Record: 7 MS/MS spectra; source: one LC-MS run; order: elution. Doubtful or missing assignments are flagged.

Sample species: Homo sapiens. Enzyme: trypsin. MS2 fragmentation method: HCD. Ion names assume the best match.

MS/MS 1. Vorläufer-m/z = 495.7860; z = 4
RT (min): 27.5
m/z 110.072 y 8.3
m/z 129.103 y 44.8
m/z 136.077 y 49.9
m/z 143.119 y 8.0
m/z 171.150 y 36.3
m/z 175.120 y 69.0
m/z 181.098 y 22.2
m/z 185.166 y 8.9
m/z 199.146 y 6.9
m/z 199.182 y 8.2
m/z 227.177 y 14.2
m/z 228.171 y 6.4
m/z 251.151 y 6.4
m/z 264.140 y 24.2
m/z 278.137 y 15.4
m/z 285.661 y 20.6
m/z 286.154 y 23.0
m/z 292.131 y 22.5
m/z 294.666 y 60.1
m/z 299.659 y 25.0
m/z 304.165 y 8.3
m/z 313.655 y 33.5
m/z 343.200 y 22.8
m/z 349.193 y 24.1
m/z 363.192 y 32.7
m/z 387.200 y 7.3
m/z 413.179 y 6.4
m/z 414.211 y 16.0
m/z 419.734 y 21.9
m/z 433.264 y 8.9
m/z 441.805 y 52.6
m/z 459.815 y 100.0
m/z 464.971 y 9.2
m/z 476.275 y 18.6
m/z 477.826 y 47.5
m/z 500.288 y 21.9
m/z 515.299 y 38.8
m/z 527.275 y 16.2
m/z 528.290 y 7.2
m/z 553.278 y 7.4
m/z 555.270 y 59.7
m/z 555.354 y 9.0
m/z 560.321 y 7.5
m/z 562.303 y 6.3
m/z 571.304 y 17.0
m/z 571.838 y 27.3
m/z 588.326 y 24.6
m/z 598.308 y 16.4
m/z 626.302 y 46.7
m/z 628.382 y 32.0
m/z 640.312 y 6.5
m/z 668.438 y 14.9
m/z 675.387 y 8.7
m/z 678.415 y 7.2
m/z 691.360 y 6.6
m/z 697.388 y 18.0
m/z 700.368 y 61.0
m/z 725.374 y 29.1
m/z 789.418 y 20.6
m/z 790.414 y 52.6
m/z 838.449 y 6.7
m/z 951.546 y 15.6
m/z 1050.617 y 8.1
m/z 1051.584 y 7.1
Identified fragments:
175.12 y1
304.17 y2
588.33 y4
294.67 y4++
515.30 y8++
571.84 y9++
628.38 y10++
555.27 b5
278.14 b5++
626.30 b6
313.66 b6++
725.37 b7
363.19 b7++
838.45 b8
419.73 b8++
951.55 b9
476.28 b9++
1050.62 b10
286.15 y2-H2O
571.30 y4-NH3
285.66 y4-H2O++
527.28 a5
598.31 a6
199.18 int LL-CO
227.18 int LL
228.17 int VK
343.20 int KVD
414.21 int QRE
110.07 H immonium
Proposed peptide: SSRSHAVLLVKVDQRER (confidence 0.99)
Chemical formula: C83H146N30O26
Theoretical neutral mass: 1979.1025 Da
Source protein: Kinesin-like protein KIF22 (KIF22, Q14807)
Neutral mass: 1979.115 Da

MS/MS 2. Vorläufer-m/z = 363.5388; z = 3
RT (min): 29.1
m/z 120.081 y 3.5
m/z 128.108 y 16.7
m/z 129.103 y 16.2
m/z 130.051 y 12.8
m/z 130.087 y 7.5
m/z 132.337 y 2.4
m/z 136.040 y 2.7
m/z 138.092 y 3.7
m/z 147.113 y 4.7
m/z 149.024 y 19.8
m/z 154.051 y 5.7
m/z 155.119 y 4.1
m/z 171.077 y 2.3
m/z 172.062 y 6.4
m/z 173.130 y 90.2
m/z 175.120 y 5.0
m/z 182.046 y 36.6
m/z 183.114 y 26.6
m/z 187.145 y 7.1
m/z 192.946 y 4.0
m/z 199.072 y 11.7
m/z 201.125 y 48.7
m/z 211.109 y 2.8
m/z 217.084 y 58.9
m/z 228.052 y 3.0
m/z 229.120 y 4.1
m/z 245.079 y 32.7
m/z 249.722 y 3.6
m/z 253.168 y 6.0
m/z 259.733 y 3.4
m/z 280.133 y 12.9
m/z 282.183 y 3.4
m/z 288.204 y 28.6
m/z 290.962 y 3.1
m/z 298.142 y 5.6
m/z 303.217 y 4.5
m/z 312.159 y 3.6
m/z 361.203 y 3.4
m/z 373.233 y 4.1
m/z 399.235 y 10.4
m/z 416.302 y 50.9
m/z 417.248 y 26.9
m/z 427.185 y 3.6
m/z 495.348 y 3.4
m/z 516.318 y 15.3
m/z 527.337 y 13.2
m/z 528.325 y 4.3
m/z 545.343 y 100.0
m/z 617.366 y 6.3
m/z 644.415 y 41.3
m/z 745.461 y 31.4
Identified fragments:
147.11 y1
303.22 y2
416.30 y3
545.34 y4
644.42 y5
745.46 y6
373.23 y6++
282.18 y7+++
245.08 b2
129.10 y1-H2O
130.09 y1-NH3
527.34 y4-H2O
528.33 y4-NH3
228.05 b2-NH3
427.19 b4-H2O
217.08 a2
173.13 int VT-CO
183.11 int VT-H2O
201.13 int VT
211.11 int EV-H2O
229.12 int EV
399.24 int ELR
Proposed peptide: N[Deamidated]EVTVELRK (confidence 0.99)
Chemical formula: C46H81N13O17
Theoretical neutral mass: 1087.5873 Da
Source protein: Importin subunit alpha-4 (KPNA3, O00505)
Neutral mass: 1087.595 Da

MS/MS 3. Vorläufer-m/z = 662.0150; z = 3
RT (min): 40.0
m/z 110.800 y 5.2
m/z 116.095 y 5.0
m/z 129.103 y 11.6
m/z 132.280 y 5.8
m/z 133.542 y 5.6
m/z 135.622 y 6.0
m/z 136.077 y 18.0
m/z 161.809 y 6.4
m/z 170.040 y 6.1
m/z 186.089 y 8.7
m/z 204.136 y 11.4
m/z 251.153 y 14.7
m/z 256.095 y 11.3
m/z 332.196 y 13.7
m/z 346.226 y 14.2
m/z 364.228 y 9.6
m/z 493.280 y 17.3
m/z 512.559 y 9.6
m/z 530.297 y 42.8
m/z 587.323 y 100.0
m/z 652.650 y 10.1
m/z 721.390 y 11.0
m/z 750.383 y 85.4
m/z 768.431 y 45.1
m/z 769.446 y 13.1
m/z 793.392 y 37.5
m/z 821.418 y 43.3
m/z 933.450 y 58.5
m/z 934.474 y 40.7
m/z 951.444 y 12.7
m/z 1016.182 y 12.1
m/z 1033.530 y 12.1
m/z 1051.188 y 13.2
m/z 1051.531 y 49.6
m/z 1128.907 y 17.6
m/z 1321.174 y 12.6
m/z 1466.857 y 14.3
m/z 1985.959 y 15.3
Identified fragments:
204.14 y2
332.20 y4
530.30 y6
587.32 y7
750.38 y8
821.42 y9
251.15 b2
493.28 b4
793.39 b7
129.10 y1-H2O
346.23 b3-H2O
933.45 b9-H2O
186.09 int GQ
136.08 Y immonium
Proposed peptide: HLLEGQN[Deamidated]ASVLAYGPTGAGK (confidence 0.65) / HLLEGQ[Deamidated]NASVLAYGPTGAGK (confidence 0.35)
Same sequence; the site is what is uncertain.
Source protein: Kinesin-like protein KIF22 (KIF22, Q14807)
Neutral mass: 1983.023 Da

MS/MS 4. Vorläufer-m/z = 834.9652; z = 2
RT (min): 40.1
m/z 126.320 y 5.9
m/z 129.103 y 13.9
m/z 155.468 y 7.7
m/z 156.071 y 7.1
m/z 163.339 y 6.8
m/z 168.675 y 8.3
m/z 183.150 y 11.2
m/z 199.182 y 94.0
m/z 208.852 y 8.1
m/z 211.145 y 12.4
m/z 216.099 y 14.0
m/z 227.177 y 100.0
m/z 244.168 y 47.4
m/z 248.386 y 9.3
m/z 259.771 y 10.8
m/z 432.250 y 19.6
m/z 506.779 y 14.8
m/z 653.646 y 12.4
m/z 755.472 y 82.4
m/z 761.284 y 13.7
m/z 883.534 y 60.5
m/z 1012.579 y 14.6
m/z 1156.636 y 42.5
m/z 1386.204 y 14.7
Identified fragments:
244.17 y2
432.25 y4
755.47 y7
883.53 y9
1012.58 y10
1156.64 y12
227.18 b2
129.10 y1-H2O
199.18 a2
183.15 int PL-CO
211.15 int PL
216.10 int SQ
Proposed peptide: LLASQGSQ[Deamidated]GAPLLSTPK (confidence 0.90)
Chemical formula: C73H125N19O25
Theoretical neutral mass: 1667.9094 Da
Source protein: Kinesin-like protein KIF22 (KIF22, Q14807)
Neutral mass: 1667.916 Da

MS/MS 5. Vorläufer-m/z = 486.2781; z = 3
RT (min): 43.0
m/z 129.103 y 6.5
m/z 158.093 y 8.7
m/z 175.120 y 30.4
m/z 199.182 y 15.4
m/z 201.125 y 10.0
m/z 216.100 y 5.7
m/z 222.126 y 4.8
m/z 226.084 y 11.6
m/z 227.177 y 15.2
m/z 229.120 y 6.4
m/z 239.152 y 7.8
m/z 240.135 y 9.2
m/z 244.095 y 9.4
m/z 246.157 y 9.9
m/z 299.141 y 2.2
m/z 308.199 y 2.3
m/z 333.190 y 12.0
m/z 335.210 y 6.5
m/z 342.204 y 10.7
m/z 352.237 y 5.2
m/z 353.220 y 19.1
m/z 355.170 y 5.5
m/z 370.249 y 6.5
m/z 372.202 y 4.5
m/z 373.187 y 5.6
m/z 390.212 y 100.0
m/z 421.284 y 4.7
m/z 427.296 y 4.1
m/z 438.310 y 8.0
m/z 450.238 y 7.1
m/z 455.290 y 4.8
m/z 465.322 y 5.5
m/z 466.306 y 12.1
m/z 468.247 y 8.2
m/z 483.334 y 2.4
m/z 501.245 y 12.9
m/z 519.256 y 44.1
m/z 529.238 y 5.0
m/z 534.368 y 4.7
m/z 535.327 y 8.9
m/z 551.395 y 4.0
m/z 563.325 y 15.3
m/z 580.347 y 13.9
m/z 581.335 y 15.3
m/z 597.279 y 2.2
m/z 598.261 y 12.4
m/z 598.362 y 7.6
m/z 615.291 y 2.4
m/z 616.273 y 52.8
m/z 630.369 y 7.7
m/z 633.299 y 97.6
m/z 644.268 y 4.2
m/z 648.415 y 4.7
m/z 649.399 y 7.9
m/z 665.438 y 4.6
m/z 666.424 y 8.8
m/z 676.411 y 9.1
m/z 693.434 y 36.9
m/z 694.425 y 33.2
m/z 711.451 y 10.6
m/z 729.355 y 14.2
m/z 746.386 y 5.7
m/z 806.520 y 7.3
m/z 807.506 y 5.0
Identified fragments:
175.12 y1
246.16 y2
333.19 y3
390.21 y4
519.26 y5
633.30 y6
746.39 y7
370.25 b3
483.33 b4
598.36 b5
711.45 b6
158.09 y1-NH3
372.20 y4-H2O
373.19 y4-NH3
501.25 y5-H2O
615.29 y6-H2O
616.27 y6-NH3
729.36 y7-NH3
239.15 b2-H2O
240.14 b2-NH3
352.24 b3-H2O
353.22 b3-NH3
465.32 b4-H2O
466.31 b4-NH3
580.35 b5-H2O
581.34 b5-NH3
693.43 b6-H2O
694.43 b6-NH3
806.52 b7-H2O
807.51 b7-NH3
199.18 int IL-CO
201.13 int LD-CO
216.10 int GSA
226.08 int NE-H2O
227.18 int IL
229.12 int LD
244.10 int NE
342.20 int ILD
455.29 int ILDL
Proposed peptide: QKILDLLNEGSAR (confidence 0.99)
Chemical formula: C62H109N19O21
Theoretical neutral mass: 1455.8045 Da
Source protein: Kinesin-like protein KIF22 (KIF22, Q14807)
Neutral mass: 1455.812 Da

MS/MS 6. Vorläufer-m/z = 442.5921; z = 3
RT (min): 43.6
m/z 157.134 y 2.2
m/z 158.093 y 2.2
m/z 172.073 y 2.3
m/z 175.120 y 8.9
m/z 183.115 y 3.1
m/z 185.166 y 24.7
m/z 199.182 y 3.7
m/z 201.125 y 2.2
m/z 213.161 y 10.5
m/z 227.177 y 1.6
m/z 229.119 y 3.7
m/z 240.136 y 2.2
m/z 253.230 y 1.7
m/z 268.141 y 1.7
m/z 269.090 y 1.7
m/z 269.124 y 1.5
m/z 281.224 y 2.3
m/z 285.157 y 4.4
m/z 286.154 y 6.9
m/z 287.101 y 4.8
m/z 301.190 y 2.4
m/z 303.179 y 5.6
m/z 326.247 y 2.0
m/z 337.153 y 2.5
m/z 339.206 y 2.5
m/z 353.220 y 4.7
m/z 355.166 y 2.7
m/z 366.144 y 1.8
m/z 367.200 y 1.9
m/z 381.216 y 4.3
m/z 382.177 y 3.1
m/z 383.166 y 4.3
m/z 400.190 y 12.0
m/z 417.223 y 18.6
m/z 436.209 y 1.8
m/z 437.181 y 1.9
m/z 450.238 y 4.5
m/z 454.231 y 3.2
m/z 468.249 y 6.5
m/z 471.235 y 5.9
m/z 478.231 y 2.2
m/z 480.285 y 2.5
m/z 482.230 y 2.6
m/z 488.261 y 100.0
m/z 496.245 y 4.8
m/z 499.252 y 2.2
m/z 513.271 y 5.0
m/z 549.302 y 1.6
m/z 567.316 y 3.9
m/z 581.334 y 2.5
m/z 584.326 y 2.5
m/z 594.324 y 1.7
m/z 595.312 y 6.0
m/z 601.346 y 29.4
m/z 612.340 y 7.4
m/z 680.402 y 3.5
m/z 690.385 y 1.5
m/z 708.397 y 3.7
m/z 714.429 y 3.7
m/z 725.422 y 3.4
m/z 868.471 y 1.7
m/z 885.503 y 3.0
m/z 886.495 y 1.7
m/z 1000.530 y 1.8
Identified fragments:
175.12 y1
303.18 y2
417.22 y3
488.26 y4
601.35 y5
714.43 y6
885.50 y8
1000.53 y9
213.16 b2
326.25 b3
612.34 b6
725.42 b7
158.09 y1-NH3
286.15 y2-NH3
471.24 y4-NH3
868.47 y8-NH3
480.29 b5-H2O
594.32 b6-H2O
595.31 b6-NH3
708.40 b7-NH3
185.17 a2
172.07 int GN
199.18 int LL-CO
201.13 int LD-CO
227.18 int LL
229.12 int LD
285.16 int GNL
287.10 int DGN
Proposed peptide: LVLDGNLLANQR (confidence 0.99)
Chemical formula: C57H100N18O18
Theoretical neutral mass: 1324.7463 Da
Source protein: Leucine-rich repeat transmembrane protein FLRT1 (FLRT1, Q9NZU1)
Neutral mass: 1324.754 Da

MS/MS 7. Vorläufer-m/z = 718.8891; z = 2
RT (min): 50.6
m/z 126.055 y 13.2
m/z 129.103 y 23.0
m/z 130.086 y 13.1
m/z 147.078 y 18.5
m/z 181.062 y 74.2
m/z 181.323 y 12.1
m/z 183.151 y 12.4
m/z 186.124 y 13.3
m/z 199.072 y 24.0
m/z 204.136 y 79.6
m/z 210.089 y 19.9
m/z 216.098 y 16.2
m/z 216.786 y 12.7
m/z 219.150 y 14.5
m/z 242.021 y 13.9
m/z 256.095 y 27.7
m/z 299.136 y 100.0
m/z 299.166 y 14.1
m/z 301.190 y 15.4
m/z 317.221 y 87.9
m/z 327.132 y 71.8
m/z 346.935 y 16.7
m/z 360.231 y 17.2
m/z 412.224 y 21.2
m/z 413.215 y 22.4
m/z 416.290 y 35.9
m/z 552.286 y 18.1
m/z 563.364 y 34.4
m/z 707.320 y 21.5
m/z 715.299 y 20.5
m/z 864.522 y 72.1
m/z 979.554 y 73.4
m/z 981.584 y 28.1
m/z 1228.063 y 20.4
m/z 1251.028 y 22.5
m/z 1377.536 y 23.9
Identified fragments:
204.14 y2
317.22 y3
416.29 y4
563.36 y5
864.52 y8
979.55 y9
129.10 y1-H2O
130.09 y1-NH3
186.12 y2-H2O
199.07 b2-H2O
256.10 b3-H2O
327.13 b4-H2O
216.10 int SGA
360.23 int LFV
Proposed peptide: ESGAIN[Deamidated]TSLFVLGK (confidence 0.90)
Chemical formula: C64H105N15O22
Theoretical neutral mass: 1435.7559 Da
Source protein: Kinesin-like protein KIF22 (KIF22, Q14807)
Neutral mass: 1435.764 Da